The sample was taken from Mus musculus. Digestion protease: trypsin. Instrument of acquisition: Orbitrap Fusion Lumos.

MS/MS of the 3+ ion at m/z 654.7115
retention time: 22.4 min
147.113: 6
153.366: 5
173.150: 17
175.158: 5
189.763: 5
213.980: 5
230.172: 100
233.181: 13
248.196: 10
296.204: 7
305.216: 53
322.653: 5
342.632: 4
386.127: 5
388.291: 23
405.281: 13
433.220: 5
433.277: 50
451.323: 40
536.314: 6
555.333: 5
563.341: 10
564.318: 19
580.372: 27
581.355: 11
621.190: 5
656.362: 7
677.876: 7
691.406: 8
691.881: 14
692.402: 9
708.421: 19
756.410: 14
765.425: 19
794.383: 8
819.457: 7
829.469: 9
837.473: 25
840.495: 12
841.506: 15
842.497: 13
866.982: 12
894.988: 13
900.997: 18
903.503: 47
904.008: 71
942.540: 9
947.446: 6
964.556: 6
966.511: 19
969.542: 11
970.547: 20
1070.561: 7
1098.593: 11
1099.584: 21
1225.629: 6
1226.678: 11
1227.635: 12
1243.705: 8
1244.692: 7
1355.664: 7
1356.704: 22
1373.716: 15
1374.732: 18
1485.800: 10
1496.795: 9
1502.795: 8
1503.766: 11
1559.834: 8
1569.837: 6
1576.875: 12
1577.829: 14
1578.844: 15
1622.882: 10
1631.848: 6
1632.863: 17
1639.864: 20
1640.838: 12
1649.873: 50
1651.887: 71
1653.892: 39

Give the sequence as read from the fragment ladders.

At charge 3+, a precursor m/z of 654.7115 gives a neutral mass of 1961.113 Da.

The y ladder begins at 19.018 (water plus a proton) and is read from the C-terminus:
y1 451.323: +432.305 = K(+304.21)
y2 580.372: +129.049 = E
y3 708.421: +128.049 = Q
y4 837.473: +129.052 = E
y5 966.511: +129.038 = E
From the last y ion to the whole peptide (MH+): 995.61 = unidentified residues

b series, N-terminal residue first, counted from a proton (1.007):
b1 433.277: +432.270 = Q with the terminal +304.21
b2 564.318: +131.041 = M

Between the cleavages of b 564.318 and y 966.511, by the precursor mass: 432.30 = K(+304.21)

Calculated mass 1961.107 Da; matched peptide [+304.2071]-QMK[+304.2071]EEQEK[+304.2071].

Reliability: 99%
Ions assigned:
305.22,intact tag
405.28,a1
433.28,b1
451.32,y1
536.31,a2
563.34,b4++
564.32,b2
580.37,y2
691.41,y3-NH3
691.88,b6++
708.42,y3
756.41,b7++
765.43,y7++
819.46,y4-H2O
837.47,y4
966.51,y5